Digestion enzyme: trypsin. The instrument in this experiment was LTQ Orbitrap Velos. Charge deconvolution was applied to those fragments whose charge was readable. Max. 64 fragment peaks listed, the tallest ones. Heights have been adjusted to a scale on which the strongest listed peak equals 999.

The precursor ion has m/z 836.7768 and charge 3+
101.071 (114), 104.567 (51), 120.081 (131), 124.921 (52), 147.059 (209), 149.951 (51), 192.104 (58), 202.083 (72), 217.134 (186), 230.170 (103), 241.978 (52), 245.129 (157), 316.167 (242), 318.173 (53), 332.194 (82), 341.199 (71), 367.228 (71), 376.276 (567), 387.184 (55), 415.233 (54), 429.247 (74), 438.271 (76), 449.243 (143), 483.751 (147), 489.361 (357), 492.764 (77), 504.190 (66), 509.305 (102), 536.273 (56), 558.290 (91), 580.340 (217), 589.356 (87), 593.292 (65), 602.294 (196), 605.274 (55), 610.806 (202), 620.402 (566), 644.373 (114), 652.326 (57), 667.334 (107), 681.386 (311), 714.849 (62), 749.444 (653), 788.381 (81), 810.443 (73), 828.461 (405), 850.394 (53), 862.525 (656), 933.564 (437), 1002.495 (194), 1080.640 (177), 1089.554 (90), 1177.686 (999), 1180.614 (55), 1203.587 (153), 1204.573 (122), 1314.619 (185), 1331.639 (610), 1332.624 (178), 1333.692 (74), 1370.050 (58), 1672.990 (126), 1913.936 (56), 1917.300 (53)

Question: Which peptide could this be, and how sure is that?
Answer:
- (tmt)-HAAATFC(pam)SNQPFALEMIK(tmt) | confident

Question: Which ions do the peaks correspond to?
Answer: [(101.071, "Q immonium"), (120.081, "F immonium"), (202.083, "int(SN)"), (217.134, "int(PF-28)"), (230.170, "cleaved tag"), (245.129, "int(PF)"), (316.167, "int(PFA)"), (332.194, "b5-18^2"), (341.199, "b5^2"), (367.228, "b1"), (376.276, "y1"), (429.247, "int(PFAL)"), (438.271, "b2"), (489.361, "y2"), (504.190, "int(C(pam)SNQ)"), (509.305, "b3"), (536.273, "b8-18^2"), (558.290, "int(PFALE)"), (580.340, "b4"), (593.292, "b9-18^2"), (602.294, "b9^2"), (620.402, "y3"), (644.373, "y9-18^2"), (681.386, "b5"), (714.849, "b11^2"), (749.444, "y4"), (788.381, "b12^2"), (810.443, "b6-18"), (828.461, "b6"), (862.525, "y5"), (933.564, "y6"), (1002.495, "b7"), (1080.640, "y7"), (1177.686, "y8"), (1203.587, "b9"), (1314.619, "b10-17"), (1331.639, "b10")]

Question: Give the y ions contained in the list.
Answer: y1, y2, y3, y4, y5, y6, y7 and y8.

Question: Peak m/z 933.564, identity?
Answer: Identity of m/z 933.564: y6 - the last 6 residues (ALEMIK), charge 1+.

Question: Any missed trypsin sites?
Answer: No missed sites.